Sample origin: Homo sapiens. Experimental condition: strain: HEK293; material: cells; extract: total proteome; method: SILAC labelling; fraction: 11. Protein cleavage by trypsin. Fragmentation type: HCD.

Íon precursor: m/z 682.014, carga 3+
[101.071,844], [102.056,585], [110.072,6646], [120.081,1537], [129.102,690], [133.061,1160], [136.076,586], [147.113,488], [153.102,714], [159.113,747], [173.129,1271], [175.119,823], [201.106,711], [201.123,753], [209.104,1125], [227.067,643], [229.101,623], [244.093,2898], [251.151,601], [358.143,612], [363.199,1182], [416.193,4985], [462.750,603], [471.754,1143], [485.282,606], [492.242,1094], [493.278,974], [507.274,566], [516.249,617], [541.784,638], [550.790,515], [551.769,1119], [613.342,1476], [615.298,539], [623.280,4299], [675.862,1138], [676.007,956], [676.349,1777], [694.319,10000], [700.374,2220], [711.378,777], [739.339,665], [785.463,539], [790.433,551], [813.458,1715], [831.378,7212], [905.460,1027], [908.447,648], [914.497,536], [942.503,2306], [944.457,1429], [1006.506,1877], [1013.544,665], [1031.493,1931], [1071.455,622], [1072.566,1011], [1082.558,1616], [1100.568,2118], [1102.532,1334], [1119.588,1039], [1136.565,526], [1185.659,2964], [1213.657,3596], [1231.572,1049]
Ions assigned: y1 +R at 175.119 | y3 +ST at 363.199 | y4 +E at 492.242 | y5 +M at 623.280 | y6 +A at 694.319 | y7 +H at 831.378 | y7++ at 416.193 | y8 +L at 944.457 | y9 +S at 1031.493 | y9++ at 516.249 | y10 +A at 1102.532 | y10++ at 551.769 | y11 +E at 1231.572 | b4 at 485.282 | b5 +Q at 613.342 | b6 +S at 700.374 | b7 +L at 813.458 | b8 +E at 942.503 | b8++ at 471.754 | b9 +A at 1013.544 | b9++ at 507.274 | b10 +S at 1100.568 | b10++ at 550.790 | b11 +L at 1213.657 | b12++ +H at 675.862 | b13++ +A at 711.378 | b8-H2O++ at 462.750 | b10-H2O at 1082.558 | b10-H2O++ at 541.784 | a1 at 101.071 | a7 at 785.463 | a11 at 1185.659 | prec-H2O+++ at 676.007 | internal SL-CO at 173.129 | internal SL at 201.123 | internal HA at 209.104 | internal LH at 251.151 | imm E at 102.056 | imm H at 110.072
Assignment: QRSLQSLEASLHAMESTR
Confidence: confident, 98%
Modified residues: none; Theoretical neutral mass: 2043.0167 Da; From protein: Structural maintenance of chromosomes protein 3 (SMC3, Q9UQE7); Species: Homo sapiens; Residues the ladder does not order: Q1-L4, S16-T17